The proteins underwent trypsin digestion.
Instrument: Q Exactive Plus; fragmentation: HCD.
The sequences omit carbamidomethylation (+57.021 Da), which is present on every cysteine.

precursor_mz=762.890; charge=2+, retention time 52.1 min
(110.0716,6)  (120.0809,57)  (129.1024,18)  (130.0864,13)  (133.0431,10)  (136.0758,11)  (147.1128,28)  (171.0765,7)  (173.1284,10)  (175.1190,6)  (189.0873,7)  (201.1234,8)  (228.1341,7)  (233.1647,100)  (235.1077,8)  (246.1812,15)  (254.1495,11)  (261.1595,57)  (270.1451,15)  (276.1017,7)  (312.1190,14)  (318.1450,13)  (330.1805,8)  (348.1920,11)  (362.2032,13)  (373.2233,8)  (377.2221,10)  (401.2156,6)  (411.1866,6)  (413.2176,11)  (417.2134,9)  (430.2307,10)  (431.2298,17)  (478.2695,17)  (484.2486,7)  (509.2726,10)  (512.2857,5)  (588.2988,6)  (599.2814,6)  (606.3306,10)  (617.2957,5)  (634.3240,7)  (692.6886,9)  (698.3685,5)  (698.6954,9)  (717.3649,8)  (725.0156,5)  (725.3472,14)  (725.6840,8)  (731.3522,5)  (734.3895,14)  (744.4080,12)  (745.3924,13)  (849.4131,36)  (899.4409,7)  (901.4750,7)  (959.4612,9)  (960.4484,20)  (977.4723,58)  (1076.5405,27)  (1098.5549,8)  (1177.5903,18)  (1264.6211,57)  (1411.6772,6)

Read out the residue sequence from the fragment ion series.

The neutral mass calculated from the precursor m/z 762.890 and charge 2+ is 1523.765 Da.

y ladder, read from the C-terminal end, beginning with water plus a proton (19.018):
y1 147.1128: +128.0950 = K
y2 246.1812: +99.0684 = V
y3 377.2221: +131.0409 = M
y4 478.2695: +101.0474 = T
y5 606.3306: +128.0611 = Q
y6 734.3895: +128.0589 = Q
y7 849.4131: +115.0236 = D
y8 977.4723: +128.0592 = Q
y9 1076.5405: +99.0682 = V
y10 1177.5903: +101.0498 = T
y11 1264.6211: +87.0308 = S
y12 1411.6772: +147.0561 = F
Gap from the last y ion to MH+: 113.10 = L/I

For the b series, read from the N-terminus and start from a proton (1.007):
b2 261.1595: +260.1522 = a gap that fits F + L/I (order open)
b3 348.1920: +87.0325 = S

The peptide matched here is IFSTVQDQQTMVK; its mass is calculated as 1523.765 Da. These steps cannot tell L from I.

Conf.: 0.99
Marked peaks: 233.1647 is a2 | 977.4723 is y8 | 120.0809 is imm(F) | 1264.6211 is y11 | 261.1595 is b2 | 849.4131 is y7 | 147.1128 is y1 | 1076.5405 is y9 | 960.4484 is y8-NH3 | 1177.5903 is y10 | 129.1024 is y1-H2O | 478.2695 is y4 | 431.2298 is b4-H2O | 246.1812 is y2 | 734.3895 is y6 | 130.0864 is y1-NH3 | 348.1920 is b3 | 173.1284 is int(TV-CO) | 606.3306 is y5 | 377.2221 is y3 | 959.4612 is y8-H2O | 201.1234 is int(TV) | 717.3649 is y6-NH3 | 235.1077 is int(FS) | 330.1805 is b3-H2O | 228.1341 is int(VQ) | 189.0873 is int(ST) | 171.0765 is int(ST-H2O) | 1411.6772 is y12